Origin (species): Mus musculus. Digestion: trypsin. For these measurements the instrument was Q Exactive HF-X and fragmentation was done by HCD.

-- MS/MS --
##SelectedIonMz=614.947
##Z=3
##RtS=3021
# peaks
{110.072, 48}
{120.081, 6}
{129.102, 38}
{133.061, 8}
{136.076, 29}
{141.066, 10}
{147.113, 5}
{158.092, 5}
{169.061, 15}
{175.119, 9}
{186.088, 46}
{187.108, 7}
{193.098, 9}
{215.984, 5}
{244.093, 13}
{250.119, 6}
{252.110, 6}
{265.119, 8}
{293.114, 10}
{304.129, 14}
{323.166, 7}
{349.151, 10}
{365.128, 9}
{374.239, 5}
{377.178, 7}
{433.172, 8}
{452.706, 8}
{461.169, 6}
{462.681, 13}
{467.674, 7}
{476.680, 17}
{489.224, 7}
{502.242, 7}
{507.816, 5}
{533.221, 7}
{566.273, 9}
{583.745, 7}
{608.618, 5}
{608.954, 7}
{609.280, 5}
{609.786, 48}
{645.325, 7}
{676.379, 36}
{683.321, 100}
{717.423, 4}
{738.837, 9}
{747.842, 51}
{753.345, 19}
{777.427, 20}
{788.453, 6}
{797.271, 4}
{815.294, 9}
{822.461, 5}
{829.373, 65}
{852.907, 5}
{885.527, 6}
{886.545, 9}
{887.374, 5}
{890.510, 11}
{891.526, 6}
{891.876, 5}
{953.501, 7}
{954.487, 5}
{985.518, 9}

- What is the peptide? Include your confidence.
  1. ANYEFSQVSGDRPGC(+57.02)R 99%

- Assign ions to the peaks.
  683.32 is y12++ | 829.37 is y14++ | 747.84 is y13++ | 609.79 is y11++ | 186.09 is b2+ | 136.08 is immonium Y | 169.06 is b2-NH3+ | 349.15 is b3+ | 293.11 is internal YE | 175.12 is y1+ | 738.84 is y13-H2O++ | 566.27 is y10++ | 265.12 is internal YE-CO | 452.71 is y8++ | 645.33 is y5+ | 489.22 is y4+ | 187.11 is internal VS | 502.24 is y9++ | 323.17 is y5++ | 461.17 is b4-NH3+ | 120.08 is immonium F | 887.37 is y8-NH3+ | 158.09 is a2+
Likely co-fragmented peptide: HNNC(+57.02)MASHLTPAVYAR, charge 3, m/z 614.62; its peaks: 252.11 is b2+ | 676.38 is y6+ | 777.43 is y7+ | 815.29 is b7+ | 890.51 is y8+